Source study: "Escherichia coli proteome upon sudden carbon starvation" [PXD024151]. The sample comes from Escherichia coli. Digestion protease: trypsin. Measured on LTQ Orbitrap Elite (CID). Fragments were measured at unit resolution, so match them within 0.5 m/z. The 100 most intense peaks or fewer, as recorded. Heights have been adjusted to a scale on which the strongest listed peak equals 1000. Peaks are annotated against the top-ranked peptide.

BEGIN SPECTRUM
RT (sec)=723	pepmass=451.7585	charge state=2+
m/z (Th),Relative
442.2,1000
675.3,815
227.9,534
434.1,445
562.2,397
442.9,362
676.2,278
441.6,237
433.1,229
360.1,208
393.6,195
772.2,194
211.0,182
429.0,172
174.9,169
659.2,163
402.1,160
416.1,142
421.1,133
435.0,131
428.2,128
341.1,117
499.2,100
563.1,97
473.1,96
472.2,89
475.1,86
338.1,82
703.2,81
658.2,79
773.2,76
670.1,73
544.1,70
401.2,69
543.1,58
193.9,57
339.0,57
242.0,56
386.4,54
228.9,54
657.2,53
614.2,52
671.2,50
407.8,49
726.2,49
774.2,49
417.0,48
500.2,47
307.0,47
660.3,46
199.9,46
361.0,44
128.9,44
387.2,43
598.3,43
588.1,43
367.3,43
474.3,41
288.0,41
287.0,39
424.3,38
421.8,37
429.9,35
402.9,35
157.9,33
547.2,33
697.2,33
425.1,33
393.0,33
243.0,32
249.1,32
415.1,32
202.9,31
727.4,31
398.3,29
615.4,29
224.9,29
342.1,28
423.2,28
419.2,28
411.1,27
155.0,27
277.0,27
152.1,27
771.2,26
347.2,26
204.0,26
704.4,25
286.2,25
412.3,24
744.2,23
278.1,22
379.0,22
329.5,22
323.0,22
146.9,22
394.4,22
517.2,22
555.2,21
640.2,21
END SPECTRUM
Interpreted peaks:
y1	146.9
y3	360.1
y4	475.1
y5	562.2
y6	675.3
y6++	338.1
y7++	402.1
b2	227.9
b3	341.1
b4	428.2
b5	543.1
y5-H2O	544.1
b2-NH3	211.0
b4-NH3	411.1
parent-H2O++	442.9
y3 isotope	361.0
y5 isotope	563.1
y6 isotope	676.2
Rank 1: VQLSDGRK
Confidence: confident, 99%
Also possible: none close
Chemical formula: C37H67N13O13
Theoretical neutral mass: 901.4981 Da
Matched intensity: 38%
Cleavages seen: 6 of 7
From protein: Periplasmic serine endoprotease DegP (degP, P0C0V1)